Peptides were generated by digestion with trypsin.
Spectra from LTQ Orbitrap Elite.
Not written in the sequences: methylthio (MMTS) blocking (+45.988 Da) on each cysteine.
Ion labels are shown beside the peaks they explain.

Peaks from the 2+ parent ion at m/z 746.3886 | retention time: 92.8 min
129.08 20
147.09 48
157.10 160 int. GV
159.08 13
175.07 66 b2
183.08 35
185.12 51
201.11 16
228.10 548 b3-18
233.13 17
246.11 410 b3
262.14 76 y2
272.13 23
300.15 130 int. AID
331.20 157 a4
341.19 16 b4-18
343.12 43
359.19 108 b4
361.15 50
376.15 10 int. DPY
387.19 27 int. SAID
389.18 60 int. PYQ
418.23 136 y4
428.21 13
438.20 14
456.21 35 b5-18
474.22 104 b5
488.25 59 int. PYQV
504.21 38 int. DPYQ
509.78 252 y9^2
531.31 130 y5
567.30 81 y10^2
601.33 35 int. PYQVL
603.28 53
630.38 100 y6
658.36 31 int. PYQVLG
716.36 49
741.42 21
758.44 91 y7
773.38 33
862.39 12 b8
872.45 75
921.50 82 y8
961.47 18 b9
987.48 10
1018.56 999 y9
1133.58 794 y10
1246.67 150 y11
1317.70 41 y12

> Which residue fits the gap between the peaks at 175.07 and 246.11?
Gap of 71.04 observed, consistent with residue mass 71.04 for alanine (A).

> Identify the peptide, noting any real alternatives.
SSAIDPYQVLGVDK (0.99)

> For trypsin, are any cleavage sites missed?
Count: 0.

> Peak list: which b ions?
b2, b3, b4, b5, b8 and b9.

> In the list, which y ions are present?
y2, y4, y5, y6, y7, y8, y9, y10, y11 and y12.

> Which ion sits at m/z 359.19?
Assignment for m/z 359.19: b4, i.e. the first 4 residues (SSAI), charge 1+.